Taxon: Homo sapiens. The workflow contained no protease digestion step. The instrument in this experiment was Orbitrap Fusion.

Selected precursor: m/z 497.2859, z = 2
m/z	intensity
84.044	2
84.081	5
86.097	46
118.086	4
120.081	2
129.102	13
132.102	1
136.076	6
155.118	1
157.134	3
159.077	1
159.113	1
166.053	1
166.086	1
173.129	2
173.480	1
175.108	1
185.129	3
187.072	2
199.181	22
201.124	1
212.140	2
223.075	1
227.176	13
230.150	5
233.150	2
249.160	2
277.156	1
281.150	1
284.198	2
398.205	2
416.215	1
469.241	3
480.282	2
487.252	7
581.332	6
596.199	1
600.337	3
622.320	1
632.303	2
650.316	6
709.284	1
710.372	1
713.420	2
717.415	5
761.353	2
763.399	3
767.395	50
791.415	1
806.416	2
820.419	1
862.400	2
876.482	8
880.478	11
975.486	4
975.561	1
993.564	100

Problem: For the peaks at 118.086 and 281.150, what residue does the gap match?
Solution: Gap of 163.064 observed, consistent with residue mass 163.063 for tyrosine (Y).

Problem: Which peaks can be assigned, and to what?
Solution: 118.09 is y(1); 281.15 is y(2); 480.28 is y(4); 581.33 is y(5); 710.37 is y(6); 767.40 is y(7); 880.48 is y(8); 227.18 is b(2); 284.20 is b(3); 713.42 is b(7); 876.48 is b(8); 199.18 is a(2); 993.56 is prec; 159.08 is int. GE-CO; 187.07 is int. GE; 212.14 is int. TK-H2O; 230.15 is int. TK; 416.22 is int. GETK; 84.04 is immonium E-H2O; 84.08 is immonium K-NH3; 86.10 is immonium L/I; 136.08 is immonium Y

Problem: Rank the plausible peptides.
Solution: ILGETKAYV [near certain, 99%]